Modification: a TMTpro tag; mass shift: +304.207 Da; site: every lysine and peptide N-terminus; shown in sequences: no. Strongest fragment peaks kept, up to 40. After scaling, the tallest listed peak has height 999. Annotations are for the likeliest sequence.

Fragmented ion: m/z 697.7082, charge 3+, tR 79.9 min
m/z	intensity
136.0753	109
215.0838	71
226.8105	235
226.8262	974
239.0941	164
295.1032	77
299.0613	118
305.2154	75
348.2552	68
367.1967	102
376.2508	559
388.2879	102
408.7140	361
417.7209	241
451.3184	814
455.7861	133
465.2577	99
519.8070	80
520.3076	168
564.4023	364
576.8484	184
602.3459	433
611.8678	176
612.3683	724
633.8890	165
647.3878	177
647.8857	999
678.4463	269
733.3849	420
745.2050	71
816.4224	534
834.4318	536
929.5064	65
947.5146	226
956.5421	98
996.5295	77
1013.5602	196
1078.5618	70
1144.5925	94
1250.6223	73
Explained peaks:
  136.0753 immonium Y
  305.2154 cleaved tag
  348.2552 a1
  376.2508 b1
  451.3184 y1
  564.4023 y2
  602.3459 b3
  678.4463 y3
  733.3849 b4
  816.4224 b5-H2O
  834.4318 b5
  929.5064 b6-H2O
  947.5146 b6
  956.5421 y5
  996.5295 y6-NH3
  1013.5602 y6
  1078.5618 b7
  1144.5925 y7
Peptide call: APEMTIMGDYNLK (prob. 99%)
Mods: only the fixed ones | Precursor mass error: -0.5 ppm | Intensity explained: 48% | Bond coverage: 10 of 12 | Source protein: Outer membrane beta-barrel domain-containing protein (Bd0828, Q6MPM0) | Position in protein: 125-137 | Organism: Bdellovibrio bacteriovorus | Measured neutral mass: 2090.103 Da | Residues whose order the peaks leave open: P2-E3, D9-Y10

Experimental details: The digestion used trypsin. Note that the instrument was Orbitrap Fusion Lumos.